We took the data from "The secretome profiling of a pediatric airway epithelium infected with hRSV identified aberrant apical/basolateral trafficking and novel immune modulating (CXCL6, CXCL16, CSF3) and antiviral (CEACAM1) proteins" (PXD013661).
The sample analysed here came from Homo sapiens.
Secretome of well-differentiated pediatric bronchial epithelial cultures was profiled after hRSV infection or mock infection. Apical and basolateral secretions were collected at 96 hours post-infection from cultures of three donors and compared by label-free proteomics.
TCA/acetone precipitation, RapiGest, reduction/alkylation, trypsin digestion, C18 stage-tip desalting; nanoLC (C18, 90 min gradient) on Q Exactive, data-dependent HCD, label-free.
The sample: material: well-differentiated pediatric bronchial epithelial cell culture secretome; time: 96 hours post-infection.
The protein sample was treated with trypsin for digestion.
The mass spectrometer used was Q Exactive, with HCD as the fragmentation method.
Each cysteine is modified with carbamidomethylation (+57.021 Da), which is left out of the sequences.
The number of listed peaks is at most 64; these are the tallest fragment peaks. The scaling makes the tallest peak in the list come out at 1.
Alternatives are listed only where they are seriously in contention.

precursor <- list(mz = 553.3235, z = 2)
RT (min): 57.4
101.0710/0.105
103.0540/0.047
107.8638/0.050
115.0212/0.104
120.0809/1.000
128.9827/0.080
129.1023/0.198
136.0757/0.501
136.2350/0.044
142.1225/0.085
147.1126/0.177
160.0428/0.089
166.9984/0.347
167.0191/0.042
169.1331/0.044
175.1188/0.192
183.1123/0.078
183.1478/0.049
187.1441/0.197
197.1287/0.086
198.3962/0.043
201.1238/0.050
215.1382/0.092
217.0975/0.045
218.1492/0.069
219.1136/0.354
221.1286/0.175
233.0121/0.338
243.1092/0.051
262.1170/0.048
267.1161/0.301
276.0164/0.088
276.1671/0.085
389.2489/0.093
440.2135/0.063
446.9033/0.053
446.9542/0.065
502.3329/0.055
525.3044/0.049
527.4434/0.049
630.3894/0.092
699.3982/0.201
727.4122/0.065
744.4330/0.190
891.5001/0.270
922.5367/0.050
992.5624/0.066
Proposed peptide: LTFNQLLTR
Confidence: very strong, 99%
PTMs: none
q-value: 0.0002
Measured neutral mass: 1104.632 Da
Fragment ions: 175.1188 (y1), 276.1671 (y2), 389.2489 (y3), 502.3329 (y4), 630.3894 (y5), 744.4330 (y6), 891.5001 (y7), 215.1382 (b2), 727.4122 (y6-NH3), 197.1287 (b2-H2O), 187.1441 (a2), 101.0710 (imm. Q), 120.0809 (imm. F)